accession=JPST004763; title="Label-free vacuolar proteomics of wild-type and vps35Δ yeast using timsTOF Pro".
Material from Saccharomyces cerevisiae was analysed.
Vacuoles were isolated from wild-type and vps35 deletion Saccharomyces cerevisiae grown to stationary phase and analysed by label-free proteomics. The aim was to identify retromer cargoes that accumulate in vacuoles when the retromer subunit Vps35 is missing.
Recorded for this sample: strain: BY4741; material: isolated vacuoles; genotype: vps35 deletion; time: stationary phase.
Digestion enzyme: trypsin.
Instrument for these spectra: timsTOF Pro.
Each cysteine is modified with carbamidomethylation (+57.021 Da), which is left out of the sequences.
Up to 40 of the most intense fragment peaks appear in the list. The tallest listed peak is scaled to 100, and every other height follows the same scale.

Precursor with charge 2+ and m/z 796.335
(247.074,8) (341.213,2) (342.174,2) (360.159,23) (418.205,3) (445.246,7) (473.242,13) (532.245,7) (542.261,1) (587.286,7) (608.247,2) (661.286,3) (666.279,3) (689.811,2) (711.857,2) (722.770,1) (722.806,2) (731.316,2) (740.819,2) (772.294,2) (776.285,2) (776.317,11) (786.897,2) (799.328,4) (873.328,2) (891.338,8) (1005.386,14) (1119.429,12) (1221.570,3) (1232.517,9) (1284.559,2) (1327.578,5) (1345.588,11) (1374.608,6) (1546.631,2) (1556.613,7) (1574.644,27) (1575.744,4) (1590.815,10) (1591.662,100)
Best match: MDLLNNDDENENR
Estimated probability: 99%
PTMs: none
Molecular formula: C61H98N20O28S
Explained intensity: 75%
Assigned peaks:
  247.074 b2
  342.174 int LNN
  360.159 b3
  418.205 y3
  445.246 a4
  473.242 b4
  532.245 y4
  587.286 b5
  608.247 y10-NH3++
  661.286 y5
  776.317 y6
  799.328 b7-NH3
  873.328 y7-H2O
  891.338 y7
  1005.386 y8
  1119.429 y9
  1232.517 y10
  1327.578 y11-H2O
  1345.588 y11
  1591.662 parent